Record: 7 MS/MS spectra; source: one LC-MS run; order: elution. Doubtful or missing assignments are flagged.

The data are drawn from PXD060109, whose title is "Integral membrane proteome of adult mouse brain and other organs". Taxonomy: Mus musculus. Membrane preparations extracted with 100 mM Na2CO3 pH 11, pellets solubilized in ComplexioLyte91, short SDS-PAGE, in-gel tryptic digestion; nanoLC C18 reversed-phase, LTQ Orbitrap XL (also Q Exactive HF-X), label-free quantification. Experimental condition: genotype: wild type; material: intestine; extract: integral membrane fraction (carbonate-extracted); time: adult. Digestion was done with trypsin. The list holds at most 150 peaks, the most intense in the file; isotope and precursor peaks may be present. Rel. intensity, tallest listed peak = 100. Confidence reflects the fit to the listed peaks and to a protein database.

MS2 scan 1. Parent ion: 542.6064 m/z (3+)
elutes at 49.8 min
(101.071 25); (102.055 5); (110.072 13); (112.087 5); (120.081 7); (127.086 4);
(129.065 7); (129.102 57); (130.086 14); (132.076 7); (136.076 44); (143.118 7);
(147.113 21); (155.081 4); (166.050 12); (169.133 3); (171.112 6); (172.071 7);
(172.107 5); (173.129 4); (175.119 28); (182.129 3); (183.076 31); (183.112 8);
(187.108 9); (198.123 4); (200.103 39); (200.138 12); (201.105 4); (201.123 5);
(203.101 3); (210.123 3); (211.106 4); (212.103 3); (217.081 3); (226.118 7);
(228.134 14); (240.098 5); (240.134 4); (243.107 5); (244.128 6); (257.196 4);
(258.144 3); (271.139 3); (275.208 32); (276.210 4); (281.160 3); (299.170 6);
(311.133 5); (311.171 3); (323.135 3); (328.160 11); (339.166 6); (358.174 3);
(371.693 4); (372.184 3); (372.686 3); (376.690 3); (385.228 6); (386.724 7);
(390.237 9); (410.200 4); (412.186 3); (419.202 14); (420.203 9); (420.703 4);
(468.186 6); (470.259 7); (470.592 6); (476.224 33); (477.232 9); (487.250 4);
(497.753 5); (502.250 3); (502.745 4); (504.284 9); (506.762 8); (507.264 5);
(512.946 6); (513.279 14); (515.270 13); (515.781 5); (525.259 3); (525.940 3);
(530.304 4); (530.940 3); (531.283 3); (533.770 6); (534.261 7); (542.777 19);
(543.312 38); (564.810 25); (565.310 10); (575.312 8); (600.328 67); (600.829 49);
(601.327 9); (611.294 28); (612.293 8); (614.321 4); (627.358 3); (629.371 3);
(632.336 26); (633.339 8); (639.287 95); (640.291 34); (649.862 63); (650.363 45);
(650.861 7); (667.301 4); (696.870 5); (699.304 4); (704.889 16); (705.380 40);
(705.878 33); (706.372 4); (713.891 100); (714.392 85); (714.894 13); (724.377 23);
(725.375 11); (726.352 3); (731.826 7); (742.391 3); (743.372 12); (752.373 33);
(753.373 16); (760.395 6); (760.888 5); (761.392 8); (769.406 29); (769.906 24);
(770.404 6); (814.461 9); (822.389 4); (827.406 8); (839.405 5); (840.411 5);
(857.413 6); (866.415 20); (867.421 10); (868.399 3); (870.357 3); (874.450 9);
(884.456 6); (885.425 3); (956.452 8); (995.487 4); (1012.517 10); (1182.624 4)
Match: RFDGYLNQGANN(deam)KK
Assignment confidence: firm, 98%
Precursor mass error: +1.0 ppm | Explained intensity: 35% | Cleavages seen: 11 of 13 | Protein's organism: Mus musculus | Order not shown by the fragments: R1-D3
What each peak is:
immonium Q 101.071
immonium R-NH3 112.087
immonium F 120.081
y1-H2O 129.102
y1-NH3 130.086
immonium Y 136.076
y1 147.113
y3-NH3 2+ 187.108
internal GAN 243.107
y4-NH3 2+ 244.128
y2-H2O 257.196
y2 275.208
y2 isotope 276.210
internal NN(deam)K 358.174
y7-NH3 2+ 372.184
b6 2+ 376.690
y3 390.237
b3 419.202
b4 476.224
b4 isotope 477.232
y4-NH3 487.250
y4 504.284
y5 575.312
a5 611.294
a5 isotope 612.293
y6 632.336
y6 isotope 633.339
b5 639.287
b5 isotope 640.291
b12-H2O 2+ 667.301
a6 724.377
a6 isotope 725.375
y13-H2O 2+ 726.352
y7-NH3 743.372
b6 752.373
b6 isotope 753.373
y7 760.395
y8-NH3 857.413
b7 866.415
b7 isotope 867.421

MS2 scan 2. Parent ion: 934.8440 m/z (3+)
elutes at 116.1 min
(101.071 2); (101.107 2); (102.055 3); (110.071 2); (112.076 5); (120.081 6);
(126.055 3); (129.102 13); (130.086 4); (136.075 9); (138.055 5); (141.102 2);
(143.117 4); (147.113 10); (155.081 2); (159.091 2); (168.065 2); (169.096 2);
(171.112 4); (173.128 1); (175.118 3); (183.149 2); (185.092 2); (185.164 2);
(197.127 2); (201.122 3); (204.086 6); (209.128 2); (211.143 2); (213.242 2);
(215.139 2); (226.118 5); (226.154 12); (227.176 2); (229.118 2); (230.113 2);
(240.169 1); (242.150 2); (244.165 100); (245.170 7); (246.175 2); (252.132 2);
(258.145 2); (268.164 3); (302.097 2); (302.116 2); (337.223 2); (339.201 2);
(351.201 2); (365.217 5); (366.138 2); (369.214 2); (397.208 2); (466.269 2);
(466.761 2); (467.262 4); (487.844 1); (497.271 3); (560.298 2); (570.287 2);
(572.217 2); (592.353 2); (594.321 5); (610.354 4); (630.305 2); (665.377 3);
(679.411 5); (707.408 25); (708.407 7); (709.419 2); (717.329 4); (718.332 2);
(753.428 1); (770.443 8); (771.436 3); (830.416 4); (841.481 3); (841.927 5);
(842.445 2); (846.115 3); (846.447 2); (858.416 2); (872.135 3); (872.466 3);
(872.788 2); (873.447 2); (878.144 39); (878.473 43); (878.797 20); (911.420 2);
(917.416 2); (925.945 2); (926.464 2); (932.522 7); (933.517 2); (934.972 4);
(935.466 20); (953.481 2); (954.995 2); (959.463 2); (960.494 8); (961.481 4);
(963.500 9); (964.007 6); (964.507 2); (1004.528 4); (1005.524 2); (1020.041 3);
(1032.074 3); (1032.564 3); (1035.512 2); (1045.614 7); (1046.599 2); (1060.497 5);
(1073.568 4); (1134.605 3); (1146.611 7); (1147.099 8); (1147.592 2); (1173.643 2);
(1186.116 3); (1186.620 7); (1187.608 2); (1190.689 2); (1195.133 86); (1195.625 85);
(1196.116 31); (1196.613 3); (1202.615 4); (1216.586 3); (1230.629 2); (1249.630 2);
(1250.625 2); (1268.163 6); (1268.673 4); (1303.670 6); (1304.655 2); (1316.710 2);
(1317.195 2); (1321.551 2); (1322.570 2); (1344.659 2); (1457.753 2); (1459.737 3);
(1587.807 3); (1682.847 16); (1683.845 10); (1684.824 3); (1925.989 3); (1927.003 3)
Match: VAPPGLTQIPQIQK(fo)TEISFRPNDPK
Assignment confidence: tentative, 60%
Alternatives: VAPPGLTQIPQIQKT(fo)EISFRPNDPK, speculative, 30%
Too few site-determining ions to place the modification firmly.
Protein's organism: Mus musculus
What each peak is, taking the likeliest candidate:
immonium Q 101.071
immonium K 101.107
immonium E 102.055
immonium F 120.081
y1-H2O 129.102
y1-NH3 130.086
a2 143.117
y1 147.113
b2 171.112
y2-H2O 226.154
a3 240.169
y2 244.165
y2 isotope 245.170
y2 2nd isotope 246.175
internal PPG 252.132
b3 268.164
a4 337.223
internal QIP 339.201
b4 365.217
internal PGLT 369.214
internal QIPQ 467.262
internal PGLTQ 497.271
y5 570.287
internal PPGLTQ 594.321
internal PGLTQI 610.354
y14-NH3 2+ 842.445
y7 873.447
y23 3+ 878.144
y23 3+ isotope 878.473
y16-NH3 2+ 954.995
y8 960.494
y16 2+ 963.500
y16 2+ isotope 964.007
y16 2+ 2nd isotope 964.507
y17 2+ 1020.041
y9 1073.568
y19 2+ 1134.605
y10 1202.615
y22 2+ 1268.163
y22 2+ isotope 1268.673
y11 1303.670
y23 2+ 1316.710
y12 1459.737
y13 1587.807
y16 1925.989
y16 isotope 1927.003

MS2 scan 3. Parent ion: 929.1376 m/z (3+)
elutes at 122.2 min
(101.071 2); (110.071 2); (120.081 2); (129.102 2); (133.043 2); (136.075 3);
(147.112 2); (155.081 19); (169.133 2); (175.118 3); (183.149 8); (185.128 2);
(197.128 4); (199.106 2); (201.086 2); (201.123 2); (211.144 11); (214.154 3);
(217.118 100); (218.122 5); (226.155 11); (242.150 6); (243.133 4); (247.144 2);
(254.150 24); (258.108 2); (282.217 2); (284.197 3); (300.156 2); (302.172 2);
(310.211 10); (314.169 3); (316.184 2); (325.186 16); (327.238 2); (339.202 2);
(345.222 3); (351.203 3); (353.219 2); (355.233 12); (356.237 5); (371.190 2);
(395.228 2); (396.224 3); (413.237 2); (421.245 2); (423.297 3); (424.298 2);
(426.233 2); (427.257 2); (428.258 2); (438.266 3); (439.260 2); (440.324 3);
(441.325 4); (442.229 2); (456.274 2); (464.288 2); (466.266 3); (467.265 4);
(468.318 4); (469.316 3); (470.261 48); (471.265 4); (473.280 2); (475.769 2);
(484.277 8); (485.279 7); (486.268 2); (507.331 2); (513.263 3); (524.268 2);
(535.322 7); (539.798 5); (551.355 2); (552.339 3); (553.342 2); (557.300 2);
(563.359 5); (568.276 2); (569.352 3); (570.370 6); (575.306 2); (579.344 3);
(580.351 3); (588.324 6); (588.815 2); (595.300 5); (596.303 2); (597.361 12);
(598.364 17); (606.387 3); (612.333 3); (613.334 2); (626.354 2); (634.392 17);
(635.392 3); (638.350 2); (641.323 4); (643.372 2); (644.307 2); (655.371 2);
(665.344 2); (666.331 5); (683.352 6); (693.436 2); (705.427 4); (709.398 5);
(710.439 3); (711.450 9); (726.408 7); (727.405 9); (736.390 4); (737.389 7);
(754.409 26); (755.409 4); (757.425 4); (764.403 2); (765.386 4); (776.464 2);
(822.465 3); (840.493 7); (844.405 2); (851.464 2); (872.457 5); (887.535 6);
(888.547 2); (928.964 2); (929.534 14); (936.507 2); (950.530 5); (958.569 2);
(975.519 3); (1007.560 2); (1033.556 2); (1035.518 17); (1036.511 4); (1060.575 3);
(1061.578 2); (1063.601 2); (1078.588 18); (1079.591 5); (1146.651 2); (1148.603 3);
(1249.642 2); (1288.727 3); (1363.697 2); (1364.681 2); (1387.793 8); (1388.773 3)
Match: VTGLHQQ(deam)PLC(cam)TSVNTIYDNAVQGLR
Assignment confidence: tentative, 45%
Alternatives: VTGLHQ(deam)QPLC(cam)TSVNTIYDNAVQGLR, tentative, 40%
Too few site-determining ions to place the modification firmly.
Protein's organism: Mus musculus
What each peak is, taking the likeliest candidate:
immonium Q 101.071
immonium H 110.071
immonium C(cam) 133.043
immonium Y 136.075
y1 175.118
b2 201.123
y3 345.222
b4-H2O 353.219
y4 473.280
b10 2+ 568.276
y6-NH3 626.354
a7 737.389
y7 757.425
b7 765.386
y8 872.457
b9 975.519
y9 1035.518
y10 1148.603
y11 1249.642
y12 1363.697

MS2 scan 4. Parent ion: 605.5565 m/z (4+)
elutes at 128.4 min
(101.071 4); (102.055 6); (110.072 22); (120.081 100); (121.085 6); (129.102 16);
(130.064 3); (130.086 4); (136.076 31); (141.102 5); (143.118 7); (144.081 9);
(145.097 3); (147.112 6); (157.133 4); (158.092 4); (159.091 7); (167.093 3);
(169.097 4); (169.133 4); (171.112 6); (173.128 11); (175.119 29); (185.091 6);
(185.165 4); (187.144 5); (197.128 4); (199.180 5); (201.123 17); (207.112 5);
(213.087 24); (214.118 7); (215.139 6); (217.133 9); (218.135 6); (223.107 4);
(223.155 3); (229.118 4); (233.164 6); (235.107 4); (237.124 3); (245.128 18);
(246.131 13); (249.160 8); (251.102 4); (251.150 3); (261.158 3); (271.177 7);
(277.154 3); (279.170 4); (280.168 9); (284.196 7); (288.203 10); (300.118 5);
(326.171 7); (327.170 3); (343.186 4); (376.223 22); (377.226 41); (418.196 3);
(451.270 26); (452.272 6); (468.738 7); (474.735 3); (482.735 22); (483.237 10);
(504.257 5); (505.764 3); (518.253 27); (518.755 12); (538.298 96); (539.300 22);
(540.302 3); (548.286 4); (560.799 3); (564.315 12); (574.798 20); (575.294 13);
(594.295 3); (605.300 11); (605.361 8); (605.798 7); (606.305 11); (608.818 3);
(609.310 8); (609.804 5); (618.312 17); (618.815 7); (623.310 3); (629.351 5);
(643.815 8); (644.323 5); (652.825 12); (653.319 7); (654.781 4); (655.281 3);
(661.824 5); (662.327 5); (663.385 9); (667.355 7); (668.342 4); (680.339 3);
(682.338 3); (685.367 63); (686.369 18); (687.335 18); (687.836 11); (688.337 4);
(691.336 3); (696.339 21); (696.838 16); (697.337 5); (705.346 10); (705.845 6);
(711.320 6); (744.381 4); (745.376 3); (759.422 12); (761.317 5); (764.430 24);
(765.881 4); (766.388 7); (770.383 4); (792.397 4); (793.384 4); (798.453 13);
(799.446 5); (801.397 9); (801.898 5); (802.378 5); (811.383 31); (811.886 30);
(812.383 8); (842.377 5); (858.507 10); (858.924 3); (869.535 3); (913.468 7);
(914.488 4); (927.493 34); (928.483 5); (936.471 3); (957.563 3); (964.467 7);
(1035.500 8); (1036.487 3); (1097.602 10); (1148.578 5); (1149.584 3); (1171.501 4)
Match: SLLHGDFH(cam)ALSSSPDLFSYIR
Assignment confidence: fair, 65%
Alternatives: SLLH(cam)GDFHALSSSPDLFSYIR, speculative, 5%
Too few site-determining ions to place the modification firmly.
What each peak is, taking the likeliest candidate:
immonium H 110.072
immonium F 120.081
immonium F isotope 121.085
immonium Y 136.076
y1-NH3 158.092
a2 173.128
y1 175.119
internal SP 185.091
b2 201.123
internal FS-CO 207.112
internal PD 213.087
b4-H2O 2+ 217.133
internal SY-CO 223.107
internal LH-CO 223.155
internal DL 229.118
internal LF-CO 233.164
internal FS 235.107
internal YI-CO 249.160
internal SY 251.102
internal LH 251.150
internal LF 261.158
y2-NH3 271.177
internal YI 277.154
y2 288.203
internal SPD 300.118
internal PDL 326.171
y5 2+ 343.186
b4 451.270
b4 isotope 452.272
b8 2+ 482.735
b8 2+ isotope 483.237
y8 2+ 505.764
b9 2+ 518.253
b9 2+ isotope 518.755
y4 538.298
y4 isotope 539.300
y4 2nd isotope 540.302
b10 2+ 574.798
b10 2+ isotope 575.294
b11-H2O 2+ 609.310
b11 2+ 618.312
b11 2+ isotope 618.815
b6 623.310
b12-H2O 2+ 652.825
b12 2+ 661.824
b12 2+ isotope 662.327
y5-H2O 667.355
y5-NH3 668.342
y5 685.367
y5 isotope 686.369
b13-H2O 2+ 696.339
b13-H2O 2+ isotope 696.838
b13-H2O 2+ 2nd isotope 697.337
b13 2+ 705.346
b13 2+ isotope 705.845
b7 770.383
y6 798.453
b15-H2O 2+ 802.378
b15 2+ 811.383
b15 2+ isotope 811.886
b15 2+ 2nd isotope 812.383
b16-H2O 2+ 858.924
a8 936.471
b8 964.467
b9 1035.500
b10 1148.578
b10 isotope 1149.584

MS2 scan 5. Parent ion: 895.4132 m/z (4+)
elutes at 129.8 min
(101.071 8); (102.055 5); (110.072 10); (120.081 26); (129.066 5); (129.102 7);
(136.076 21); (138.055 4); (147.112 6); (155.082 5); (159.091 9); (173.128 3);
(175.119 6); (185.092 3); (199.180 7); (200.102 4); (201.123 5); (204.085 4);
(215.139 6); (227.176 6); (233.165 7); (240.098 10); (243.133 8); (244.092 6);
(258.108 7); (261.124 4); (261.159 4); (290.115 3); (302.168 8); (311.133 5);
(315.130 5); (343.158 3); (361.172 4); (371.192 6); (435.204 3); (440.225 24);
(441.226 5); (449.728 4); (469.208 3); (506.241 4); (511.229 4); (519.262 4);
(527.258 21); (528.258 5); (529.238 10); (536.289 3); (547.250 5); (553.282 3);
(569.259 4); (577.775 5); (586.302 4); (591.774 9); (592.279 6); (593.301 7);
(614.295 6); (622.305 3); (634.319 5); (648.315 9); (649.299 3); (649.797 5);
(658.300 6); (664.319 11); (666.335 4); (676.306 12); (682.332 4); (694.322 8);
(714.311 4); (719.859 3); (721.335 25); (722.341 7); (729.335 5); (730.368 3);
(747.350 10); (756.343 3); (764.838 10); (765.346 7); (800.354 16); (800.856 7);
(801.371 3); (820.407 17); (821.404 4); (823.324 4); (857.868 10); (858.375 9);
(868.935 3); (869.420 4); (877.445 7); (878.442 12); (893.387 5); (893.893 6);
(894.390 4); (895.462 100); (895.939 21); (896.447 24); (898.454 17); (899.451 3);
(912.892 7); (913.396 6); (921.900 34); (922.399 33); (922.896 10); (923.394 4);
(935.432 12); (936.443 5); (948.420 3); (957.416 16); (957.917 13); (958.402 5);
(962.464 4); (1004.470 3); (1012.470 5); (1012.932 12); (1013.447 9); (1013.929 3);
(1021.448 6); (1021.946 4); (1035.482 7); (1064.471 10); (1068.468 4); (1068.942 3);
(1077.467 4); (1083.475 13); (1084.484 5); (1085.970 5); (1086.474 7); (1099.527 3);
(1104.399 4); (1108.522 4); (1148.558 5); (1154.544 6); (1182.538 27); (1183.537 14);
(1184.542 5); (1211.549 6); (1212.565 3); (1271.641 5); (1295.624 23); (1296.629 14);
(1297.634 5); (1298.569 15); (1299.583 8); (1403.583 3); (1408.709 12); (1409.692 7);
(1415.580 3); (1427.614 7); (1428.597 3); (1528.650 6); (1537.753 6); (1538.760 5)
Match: FLSEHPGGEEVLLEQAGADATESFEDVGHSPD(-h2o)AR
Assignment confidence: good, 85%
Precursor mass error: +0.1 ppm | Explained intensity: 62% | Cleavages seen: 24 of 33 | Protein's organism: Mus musculus | Order not shown by the fragments: F1-L2, S3-H5, P6-E10, P31-A33
What each peak is:
immonium Q 101.071
immonium E 102.055
immonium H 110.072
immonium F 120.081
internal AG 129.066
internal PG 155.082
internal LS-CO 173.128
y1 175.119
internal SP 185.092
internal LL-CO 199.180
internal QA 200.102
internal LS 201.123
internal LE-CO 215.139
internal LL 227.176
a2 233.165
internal EQ-H2O 240.098
internal LE 243.133
internal GGE 244.092
internal EQ 258.108
b2 261.159
internal AGAD 315.130
y7 2+ 361.172
internal LEQ 371.192
y4 440.225
y4 isotope 441.226
y5 527.258
y5 isotope 528.258
internal PGGEEV 569.259
a5 586.302
b11 2+ 591.774
b11 2+ isotope 592.279
b5 614.295
b12 2+ 648.315
y12 2+ 649.797
y6 664.319
y13 2+ 714.311
y7 721.335
y7 isotope 722.341
y14 2+ 764.838
y14 2+ isotope 765.346
y15 2+ 800.354
y15 2+ isotope 800.856
y8 820.407
y8 isotope 821.404
y16 2+ 857.868
y16 2+ isotope 858.375
b16 2+ 868.935
y17 2+ 893.387
y17 2+ isotope 893.893
y17 2+ 2nd isotope 894.390
y18-H2O 2+ 912.892
y18-H2O 2+ isotope 913.396
y18 2+ 921.900
y18 2+ isotope 922.399
y18 2+ 2nd isotope 922.896
y18 2+ 3rd isotope 923.394
y9 935.432
y9 isotope 936.443
y19-H2O 2+ 948.420
y19 2+ 957.416
y19 2+ isotope 957.917
y20-NH3 2+ 1012.932
y20 2+ 1021.448
y20 2+ isotope 1021.946
y10 1064.471
y21-NH3 2+ 1077.467
b10 1083.475
b10 isotope 1084.484
y21 2+ 1085.970
y21 2+ isotope 1086.474
a11 1154.544
b11 1182.538
b11 isotope 1183.537
b11 2nd isotope 1184.542
y11 1211.549
b12 1295.624
b12 isotope 1296.629
b12 2nd isotope 1297.634
y12 1298.569
y12 isotope 1299.583
b13 1408.709
y13 1427.614
y14 1528.650
b14 1537.753
b14 isotope 1538.760

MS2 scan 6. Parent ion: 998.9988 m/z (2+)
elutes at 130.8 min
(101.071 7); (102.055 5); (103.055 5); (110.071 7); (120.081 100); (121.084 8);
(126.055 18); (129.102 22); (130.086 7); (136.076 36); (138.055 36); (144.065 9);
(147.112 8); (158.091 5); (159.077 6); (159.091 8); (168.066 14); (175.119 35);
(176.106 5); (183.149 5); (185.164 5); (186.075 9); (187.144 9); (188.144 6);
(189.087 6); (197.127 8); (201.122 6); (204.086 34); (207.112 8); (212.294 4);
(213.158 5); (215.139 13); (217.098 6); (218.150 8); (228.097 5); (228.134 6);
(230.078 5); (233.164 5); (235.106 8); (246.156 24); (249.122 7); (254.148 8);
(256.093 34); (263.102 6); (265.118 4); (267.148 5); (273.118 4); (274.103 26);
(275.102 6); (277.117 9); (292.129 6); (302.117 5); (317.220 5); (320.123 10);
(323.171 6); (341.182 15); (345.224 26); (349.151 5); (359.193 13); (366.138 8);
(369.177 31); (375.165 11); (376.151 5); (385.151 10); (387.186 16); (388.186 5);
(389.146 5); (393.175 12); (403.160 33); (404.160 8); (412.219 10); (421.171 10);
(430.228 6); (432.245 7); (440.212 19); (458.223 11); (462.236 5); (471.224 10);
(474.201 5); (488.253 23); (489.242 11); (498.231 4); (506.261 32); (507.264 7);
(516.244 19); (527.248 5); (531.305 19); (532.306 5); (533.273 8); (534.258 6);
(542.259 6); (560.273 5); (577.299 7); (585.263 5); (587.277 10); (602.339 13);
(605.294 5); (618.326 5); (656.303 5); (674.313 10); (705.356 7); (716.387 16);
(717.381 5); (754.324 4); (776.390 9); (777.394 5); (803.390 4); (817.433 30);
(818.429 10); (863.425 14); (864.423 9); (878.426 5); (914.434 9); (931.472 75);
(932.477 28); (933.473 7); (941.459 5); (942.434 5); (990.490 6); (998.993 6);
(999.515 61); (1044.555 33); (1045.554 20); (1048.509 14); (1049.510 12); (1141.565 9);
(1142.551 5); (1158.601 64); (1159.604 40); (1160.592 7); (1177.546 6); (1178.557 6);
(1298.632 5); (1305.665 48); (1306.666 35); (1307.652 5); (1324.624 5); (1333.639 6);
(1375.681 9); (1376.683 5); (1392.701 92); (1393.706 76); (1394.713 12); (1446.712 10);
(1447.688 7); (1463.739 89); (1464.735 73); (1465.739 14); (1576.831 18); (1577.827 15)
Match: FN(deam)GTIASFNINTNAWVAR
Assignment confidence: firm, 98%
Precursor mass error: +1.4 ppm | Explained intensity: 65% | Cleavages seen: 16 of 17 | Protein's organism: Mus musculus | Order not shown by the fragments: F1-N2
What each peak is:
immonium F 120.081
immonium F isotope 121.084
y1-NH3 158.091
internal GT 159.077
immonium W 159.091
y1 175.119
internal TI-CO 187.144
internal TI-H2O 197.127
internal TI 215.139
internal NI 228.134
a2 235.106
y2 246.156
internal N(deam)GT-H2O 256.093
b2 263.102
internal N(deam)GT 274.103
a3 292.129
b3-H2O 302.117
b3 320.123
y3 345.224
internal SFN 349.151
internal N(deam)GTI 387.186
internal N(deam)GTI isotope 388.186
a4 393.175
b4-H2O 403.160
b4-H2O isotope 404.160
b4 421.171
internal SFNI 462.236
internal FNIN 489.242
a5 506.261
a5 isotope 507.264
b5-H2O 516.244
y4 531.305
y4 isotope 532.306
b5 534.258
a6 577.299
b6-H2O 587.277
y5 602.339
b6 605.294
b7-H2O 674.313
y6 716.387
y7 817.433
y7 isotope 818.429
y8 931.472
y8 isotope 932.477
y8 2nd isotope 933.473
prec-NH3 2+ 990.490
prec 2+ 998.993
y9 1044.555
y9 isotope 1045.554
b10-H2O 1048.509
b10-H2O isotope 1049.510
y10-NH3 1141.565
y10 1158.601
y10 isotope 1159.604
y11 1305.665
y11 isotope 1306.666
y12-NH3 1375.681
y12-NH3 isotope 1376.683
y12 1392.701
y12 isotope 1393.706
y12 2nd isotope 1394.713
y13-NH3 1446.712
y13 1463.739
y13 isotope 1464.735
y13 2nd isotope 1465.739
y14 1576.831
y14 isotope 1577.827

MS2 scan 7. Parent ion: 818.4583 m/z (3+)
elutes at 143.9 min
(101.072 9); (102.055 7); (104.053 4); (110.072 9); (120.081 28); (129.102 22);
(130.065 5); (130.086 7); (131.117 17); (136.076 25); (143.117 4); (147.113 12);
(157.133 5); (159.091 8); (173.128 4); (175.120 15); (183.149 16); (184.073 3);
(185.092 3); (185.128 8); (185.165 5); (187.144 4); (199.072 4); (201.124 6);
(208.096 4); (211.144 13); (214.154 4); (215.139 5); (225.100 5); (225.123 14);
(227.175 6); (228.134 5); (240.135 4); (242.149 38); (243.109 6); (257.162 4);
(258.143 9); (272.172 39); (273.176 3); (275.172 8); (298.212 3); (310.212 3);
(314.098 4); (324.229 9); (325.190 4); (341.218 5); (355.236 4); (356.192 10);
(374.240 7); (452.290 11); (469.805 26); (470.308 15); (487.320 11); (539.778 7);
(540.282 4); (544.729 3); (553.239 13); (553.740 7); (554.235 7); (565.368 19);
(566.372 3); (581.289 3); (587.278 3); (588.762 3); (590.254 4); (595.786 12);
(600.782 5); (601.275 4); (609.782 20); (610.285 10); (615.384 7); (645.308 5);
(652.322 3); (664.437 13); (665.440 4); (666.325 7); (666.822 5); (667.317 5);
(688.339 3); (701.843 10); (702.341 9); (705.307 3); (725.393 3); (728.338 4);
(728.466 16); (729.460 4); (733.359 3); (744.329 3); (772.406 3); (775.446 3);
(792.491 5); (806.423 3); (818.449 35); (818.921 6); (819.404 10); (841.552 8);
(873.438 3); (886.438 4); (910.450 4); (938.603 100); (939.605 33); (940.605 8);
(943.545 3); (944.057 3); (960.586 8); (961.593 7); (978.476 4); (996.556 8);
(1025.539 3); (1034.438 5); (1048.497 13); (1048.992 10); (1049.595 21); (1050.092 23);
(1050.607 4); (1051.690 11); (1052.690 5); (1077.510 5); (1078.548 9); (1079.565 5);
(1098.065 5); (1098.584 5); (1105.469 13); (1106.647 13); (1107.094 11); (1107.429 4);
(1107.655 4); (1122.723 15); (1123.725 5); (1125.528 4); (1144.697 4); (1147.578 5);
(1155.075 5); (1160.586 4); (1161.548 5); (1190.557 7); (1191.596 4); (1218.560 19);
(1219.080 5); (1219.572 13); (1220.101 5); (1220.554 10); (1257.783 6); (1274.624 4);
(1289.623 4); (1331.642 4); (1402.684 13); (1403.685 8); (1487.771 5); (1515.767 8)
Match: LQNPDLDSEALLALPLLQLVQK with a sodium ion in place of a proton (+21.982 Da) (unlocalised)
Assignment confidence: good, 90%
Protein's organism: Mus musculus
What each peak is:
immonium Q 101.072
immonium E 102.055
y1-H2O 129.102
y1-NH3 130.086
y1 147.113
a2 214.154
b2-NH3 225.123
b2 242.149
y2-H2O 257.162
y2-NH3 258.143
y2 275.172
internal ALL 298.212
internal LPL 324.229
internal QLV 341.218
internal LLQ 355.236
b3 356.192
y3 374.240
internal PLLQ 452.290
y8 2+ 469.805
y8 2+ isotope 470.308
y4 487.320
internal PLLQL 565.368
internal PLLQL isotope 566.372
b5 590.254
y5 615.384
internal PLLQLV 664.437
internal PLLQLV isotope 665.440
y6 728.466
y7 841.552
y8 938.603
y8 isotope 939.605
y8 2nd isotope 940.605
b9 1034.438
y19 2+ 1049.595
y19 2+ isotope 1050.092
y9 1051.690
y9 isotope 1052.690
b10 1105.469
y10 1122.723
y10 isotope 1123.725
b11 1218.560
b11 isotope 1219.572
b12 1331.642
b13 1402.684
b13 isotope 1403.685
a14 1487.771
b14 1515.767